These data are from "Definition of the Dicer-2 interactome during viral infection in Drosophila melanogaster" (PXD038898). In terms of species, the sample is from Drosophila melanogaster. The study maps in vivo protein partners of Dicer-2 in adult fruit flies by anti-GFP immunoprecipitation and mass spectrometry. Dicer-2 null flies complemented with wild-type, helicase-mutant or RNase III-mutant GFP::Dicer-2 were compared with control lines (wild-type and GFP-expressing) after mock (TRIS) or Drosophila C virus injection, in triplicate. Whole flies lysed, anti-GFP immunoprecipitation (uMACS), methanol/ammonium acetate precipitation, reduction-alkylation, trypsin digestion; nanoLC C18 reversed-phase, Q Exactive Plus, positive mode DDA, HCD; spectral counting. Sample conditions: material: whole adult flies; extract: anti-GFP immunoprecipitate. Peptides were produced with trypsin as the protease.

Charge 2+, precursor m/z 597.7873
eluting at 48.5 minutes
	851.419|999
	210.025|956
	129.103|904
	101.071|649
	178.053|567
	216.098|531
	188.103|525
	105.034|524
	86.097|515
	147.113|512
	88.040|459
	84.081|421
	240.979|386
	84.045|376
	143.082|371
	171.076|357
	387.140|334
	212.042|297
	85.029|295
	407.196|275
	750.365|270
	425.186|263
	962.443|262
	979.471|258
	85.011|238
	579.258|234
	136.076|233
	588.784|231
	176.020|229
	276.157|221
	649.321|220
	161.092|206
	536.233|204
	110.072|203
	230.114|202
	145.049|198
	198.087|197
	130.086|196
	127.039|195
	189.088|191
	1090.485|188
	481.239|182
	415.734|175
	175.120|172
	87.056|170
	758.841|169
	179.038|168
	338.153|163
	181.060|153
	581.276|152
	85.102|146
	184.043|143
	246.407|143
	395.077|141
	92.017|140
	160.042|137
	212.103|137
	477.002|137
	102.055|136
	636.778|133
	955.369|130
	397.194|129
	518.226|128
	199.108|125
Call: NTQTTLEMEK (confident, 99%)
Modified residues: none
Formula: C48H83N13O20S
Intensity explained: 46%
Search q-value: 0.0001
From protein: Exocyst complex component 1 (Sec3, Q9VVG4)
Location: 535-544
Precursor neutral mass: 1193.560 Da
Peak assignments:
mz,ion
84.045,Imm-E-H2O
84.081,Imm-K-NH3
86.097,Imm-L/I
87.056,a1
101.071,Imm-Q
102.055,Imm-E
129.103,y1-H2O
130.086,y1-NH3
147.113,y1
188.103,a2
198.087,b2-H2O
216.098,b2
276.157,y2
407.196,y3
481.239,y8-H2O(2+)
518.226,y4-H2O
536.233,y4
588.784,p-H2O(2+)
649.321,y5
750.365,y6
851.419,y7
962.443,y8-NH3
979.471,y8